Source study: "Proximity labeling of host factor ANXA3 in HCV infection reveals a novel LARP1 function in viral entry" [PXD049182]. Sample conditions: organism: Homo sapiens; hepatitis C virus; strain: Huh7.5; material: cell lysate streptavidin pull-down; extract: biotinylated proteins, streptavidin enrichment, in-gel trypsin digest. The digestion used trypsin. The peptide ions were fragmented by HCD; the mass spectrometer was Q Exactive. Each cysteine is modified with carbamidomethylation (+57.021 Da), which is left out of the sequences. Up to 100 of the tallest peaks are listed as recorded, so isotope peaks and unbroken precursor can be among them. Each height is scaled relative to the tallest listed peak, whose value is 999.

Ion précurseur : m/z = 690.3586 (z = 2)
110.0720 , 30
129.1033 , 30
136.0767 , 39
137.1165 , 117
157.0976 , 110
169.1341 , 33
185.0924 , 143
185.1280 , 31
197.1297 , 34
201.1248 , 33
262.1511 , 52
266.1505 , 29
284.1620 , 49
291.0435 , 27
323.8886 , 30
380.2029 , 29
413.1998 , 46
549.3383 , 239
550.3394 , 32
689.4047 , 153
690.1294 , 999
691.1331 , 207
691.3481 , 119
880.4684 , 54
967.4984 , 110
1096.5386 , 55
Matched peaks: 185.1280 = y1 +R(+10), 549.3383 = y5, 880.4684 = y8 +TTE, 967.4984 = y9 +S, 1096.5386 = y10 +E, 185.0924 = b2 +SP, 284.1620 = b3 +V, 413.1998 = b4 +E, 266.1505 = b3-18, 157.0976 = a2, 169.1341 = PV-28 internal, 197.1297 = PV internal, 550.3394 = y5 isotope
Candidate: SPVESTTEPPAVR(+10) (high)
Mods: a heavy SILAC label on R13; Precursor error: +4.3 ppm; Intensity explained: 34%; Bond coverage: 6 of 12; Observed mass: 1378.703 Da; Order taken from the database: S1-P2, T6-E8, P9-V12